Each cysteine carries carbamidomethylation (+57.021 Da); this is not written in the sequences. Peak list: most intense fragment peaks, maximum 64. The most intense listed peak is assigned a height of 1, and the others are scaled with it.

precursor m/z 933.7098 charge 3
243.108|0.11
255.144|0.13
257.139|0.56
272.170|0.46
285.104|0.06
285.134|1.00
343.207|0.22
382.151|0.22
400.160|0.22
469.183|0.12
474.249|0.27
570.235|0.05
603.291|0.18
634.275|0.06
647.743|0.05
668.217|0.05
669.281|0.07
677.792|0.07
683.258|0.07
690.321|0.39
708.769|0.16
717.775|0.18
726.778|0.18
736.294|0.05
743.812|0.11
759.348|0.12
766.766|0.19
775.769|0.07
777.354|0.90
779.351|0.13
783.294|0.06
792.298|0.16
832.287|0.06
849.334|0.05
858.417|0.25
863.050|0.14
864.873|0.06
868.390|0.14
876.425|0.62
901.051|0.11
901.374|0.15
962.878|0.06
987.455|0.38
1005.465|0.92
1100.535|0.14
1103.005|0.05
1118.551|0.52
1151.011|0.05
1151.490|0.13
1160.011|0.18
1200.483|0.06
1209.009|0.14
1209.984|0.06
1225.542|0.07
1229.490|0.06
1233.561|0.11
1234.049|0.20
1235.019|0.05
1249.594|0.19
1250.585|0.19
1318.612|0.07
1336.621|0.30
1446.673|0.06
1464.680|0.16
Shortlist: {"HFDSTGRS[Phospho]S[Phospho]AEGASMIEVSSEMAPR": "fair, 65%", "HFDS[Phospho]TGRSS[Phospho]AEGASMIEVSSEMAPR": "speculative, 10%", "HFDS[Phospho]T[Phospho]GRSSAEGASMIEVSSEMAPR": "speculative, 5%", "HFDS[Phospho]TGRS[Phospho]SAEGASMIEVSSEMAPR": "speculative, 5%"}
The peaks do not settle the modification site.
Measured neutral mass: 2798.108 Da
Peak labels (top candidate):
ion	m/z
y2	272.17
y3	343.21
y4	474.25
y5	603.29
y6	690.32
y7	777.35
y8	876.43
y9	1005.47
y10	1118.55
y11	1249.59
y12	1336.62
y14	1464.68
y22^2+	1200.48
b2	285.13
b3	400.16
b11^2+	668.22
b14^2+	775.77
y2-NH3	255.14
y7-H2O	759.35
y8-H2O	858.42
y9-H2O	987.46
y10-H2O	1100.54
y12-H2O	1318.61
y14-H2O	1446.67
y22-H3PO4^2+	1151.49
y23-H3PO4^2+	1209.01
b3-H2O	382.15
b4-H2O	469.18
b5-H2O	570.24
b12-H3PO4^2+	647.74
b13-H3PO4^2+	683.26
b14-H3PO4^2+	726.78
b14-H2O^2+	766.77
b15-H3PO4^2+	792.30
b15-H2O^2+	832.29
a2	257.14
parent-H3PO4^3+	901.05
parent-H3PO4^3+ M+1	901.37
y11 M+1	1250.59

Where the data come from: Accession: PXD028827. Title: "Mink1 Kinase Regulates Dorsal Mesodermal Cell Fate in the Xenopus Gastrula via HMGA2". The sample was obtained from Xenopus tropicalis. Sample conditions: material: whole embryo lysate, soluble fraction; genotype: mink1 crispant; treatment: Cas9 with mink1 sgRNA injection; time: stage 12. Mass spectrometer: LTQ Orbitrap Elite.